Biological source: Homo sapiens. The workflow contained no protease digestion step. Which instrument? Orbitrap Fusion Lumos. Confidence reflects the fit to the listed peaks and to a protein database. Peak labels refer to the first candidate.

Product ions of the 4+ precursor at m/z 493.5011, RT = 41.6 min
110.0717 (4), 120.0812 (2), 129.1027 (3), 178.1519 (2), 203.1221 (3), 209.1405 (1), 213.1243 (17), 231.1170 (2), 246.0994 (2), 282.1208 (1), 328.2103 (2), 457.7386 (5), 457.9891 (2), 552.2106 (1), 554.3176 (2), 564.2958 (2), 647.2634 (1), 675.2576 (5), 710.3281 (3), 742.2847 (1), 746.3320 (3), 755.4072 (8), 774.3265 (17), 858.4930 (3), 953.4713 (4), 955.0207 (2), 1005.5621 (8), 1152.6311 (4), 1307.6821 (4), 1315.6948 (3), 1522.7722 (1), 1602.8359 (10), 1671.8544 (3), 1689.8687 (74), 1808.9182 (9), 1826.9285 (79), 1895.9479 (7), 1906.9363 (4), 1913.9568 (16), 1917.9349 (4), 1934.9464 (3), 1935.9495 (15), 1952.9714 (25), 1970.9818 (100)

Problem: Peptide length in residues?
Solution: Length: 17 residues.

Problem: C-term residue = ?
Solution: R, arginine.

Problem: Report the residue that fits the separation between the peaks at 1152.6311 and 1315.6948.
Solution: Difference 163.0637, in line with tyrosine (Y) (residue mass 163.0633).

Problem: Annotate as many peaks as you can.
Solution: 328.2103 -> y3 +PGR-(amid); 858.4930 -> y8; 1005.5621 -> y9 +F; 1152.6311 -> y10 +F; 1315.6948 -> y11 +Y; 1602.8359 -> y13 +MR; 1689.8687 -> y14 +S; 1826.9285 -> y15 +H; 1913.9568 -> y16 +S; 282.1208 -> b3 +GSH; 554.3176 -> y5-NH3; 1671.8544 -> y14-H2O; 1808.9182 -> y15-H2O; 1895.9479 -> y16-H2O; 1970.9818 -> parent; 110.0717 -> imm H; 120.0812 -> imm F

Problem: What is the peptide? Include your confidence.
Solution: GSHSMRYFFTSVSRPGR-(amid)
How sure: 99%

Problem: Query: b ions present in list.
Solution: b3.

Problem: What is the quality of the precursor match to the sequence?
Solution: The m/z calculates to 493.4996, so the error is +3.0 ppm.

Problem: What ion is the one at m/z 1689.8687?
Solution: Identity of m/z 1689.8687: y14 - the last 14 residues (SMRYFFTSVSRPGR), charge 1+.